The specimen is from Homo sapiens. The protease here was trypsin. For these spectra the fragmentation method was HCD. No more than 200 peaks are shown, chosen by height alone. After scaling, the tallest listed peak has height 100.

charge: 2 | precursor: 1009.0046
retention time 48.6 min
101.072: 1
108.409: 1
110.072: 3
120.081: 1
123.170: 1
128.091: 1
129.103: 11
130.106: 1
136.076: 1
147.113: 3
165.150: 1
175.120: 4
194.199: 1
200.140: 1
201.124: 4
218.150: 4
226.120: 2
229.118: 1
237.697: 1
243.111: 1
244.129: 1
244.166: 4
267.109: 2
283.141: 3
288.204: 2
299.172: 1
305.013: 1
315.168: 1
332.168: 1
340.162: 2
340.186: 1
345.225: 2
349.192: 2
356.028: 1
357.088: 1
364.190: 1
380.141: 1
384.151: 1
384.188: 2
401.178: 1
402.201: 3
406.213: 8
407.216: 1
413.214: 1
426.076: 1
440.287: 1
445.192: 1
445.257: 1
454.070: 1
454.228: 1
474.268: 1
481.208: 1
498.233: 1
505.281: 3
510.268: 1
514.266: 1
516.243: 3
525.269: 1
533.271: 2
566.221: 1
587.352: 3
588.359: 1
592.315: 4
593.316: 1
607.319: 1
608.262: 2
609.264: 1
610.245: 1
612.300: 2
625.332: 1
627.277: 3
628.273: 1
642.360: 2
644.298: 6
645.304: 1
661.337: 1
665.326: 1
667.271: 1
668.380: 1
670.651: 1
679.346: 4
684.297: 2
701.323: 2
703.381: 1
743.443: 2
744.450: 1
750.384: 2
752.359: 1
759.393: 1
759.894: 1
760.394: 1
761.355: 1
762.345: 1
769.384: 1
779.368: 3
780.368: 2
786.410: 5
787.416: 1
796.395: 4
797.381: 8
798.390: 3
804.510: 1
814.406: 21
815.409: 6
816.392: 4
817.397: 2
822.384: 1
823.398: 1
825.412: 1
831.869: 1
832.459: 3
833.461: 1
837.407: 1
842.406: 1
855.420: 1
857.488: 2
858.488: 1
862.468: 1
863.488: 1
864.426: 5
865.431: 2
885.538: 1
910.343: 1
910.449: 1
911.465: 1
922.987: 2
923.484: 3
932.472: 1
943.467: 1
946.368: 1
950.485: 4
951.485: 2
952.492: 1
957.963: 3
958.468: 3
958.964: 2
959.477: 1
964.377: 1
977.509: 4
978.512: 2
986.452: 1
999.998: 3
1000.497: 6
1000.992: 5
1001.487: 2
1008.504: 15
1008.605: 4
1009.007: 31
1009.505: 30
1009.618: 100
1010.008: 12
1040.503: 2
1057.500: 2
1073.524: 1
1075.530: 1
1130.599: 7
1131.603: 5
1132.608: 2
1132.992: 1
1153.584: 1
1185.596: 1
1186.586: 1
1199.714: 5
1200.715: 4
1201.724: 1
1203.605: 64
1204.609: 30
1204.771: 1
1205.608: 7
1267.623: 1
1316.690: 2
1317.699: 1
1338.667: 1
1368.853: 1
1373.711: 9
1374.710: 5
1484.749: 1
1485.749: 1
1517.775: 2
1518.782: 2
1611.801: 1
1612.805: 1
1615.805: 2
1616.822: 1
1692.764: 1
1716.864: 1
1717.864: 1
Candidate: GDKTNQGIPELNASSVGMAK, very high
Elemental formula: C83H141N25O31S
Calculated monoisotopic mass: 2015.9946 Da
Precursor error: +0.0 ppm
Species: Homo sapiens
Observed mass: 2015.995 Da
Order not fixed by the main ion series: G1-D2
Peak assignments:
147.113,y1 +K
218.150,y2 +A
349.192,y3 +M
406.213,y4 +G
505.281,y5 +V
592.315,y6 +S
679.346,y7 +S
750.384,y8 +A
864.426,y9 +N
977.509,y10 +L
1203.605,y12 +PE
1316.690,y13 +I
1373.711,y14 +G
1615.805,y16 +NQ
1716.864,y17 +T
922.987,y18^2+ +K
402.201,b4
516.243,b5 +N
644.298,b6 +Q
701.323,b7 +G
814.406,b8 +I
911.465,b9 +P
1040.503,b10 +E
1153.584,b11 +L
1267.623,b12 +N
1338.667,b13 +A
1611.801,b16 +SSV
129.103,y1-18
200.140,y2-18
201.124,y2-17
332.168,y3-17
661.337,y7-18
1185.596,y12-18
1186.586,y12-17
1484.749,y15-17
283.141,b3-18
384.188,b4-18
498.233,b5-18
627.277,b6-17
684.297,b7-17
796.395,b8-18
797.381,b8-17
786.410,a8
999.998,precursor-18^2+
1000.497,precursor-17^2+
1009.007,precursor^2+
243.111,internal NQ
244.129,internal DK
299.172,internal QGI
340.186,internal IPE
401.178,internal TNQG
413.214,internal NQGI
454.228,internal PELN
525.269,internal PELNA
612.300,internal PELNAS
101.072,immonium Q
130.106,y1-18 M+1
407.216,y4 M+1
593.316,y6 M+1
645.304,b6 M+1
787.416,a8 M+1
798.390,b8-17 M+1
815.409,b8 M+1
865.431,y9 M+1
923.484,y18^2+ M+1
978.512,y10 M+1
1000.992,precursor-17^2+ M+1
1001.487,precursor-17^2+ M+2
1009.505,precursor^2+ M+1
1010.008,precursor^2+ M+2
1204.609,y12 M+1
1205.608,y12 M+2
1317.699,y13 M+1
1374.710,y14 M+1
1485.749,y15-17 M+1
1612.805,b16 M+1
1616.822,y16 M+1
1717.864,y17 M+1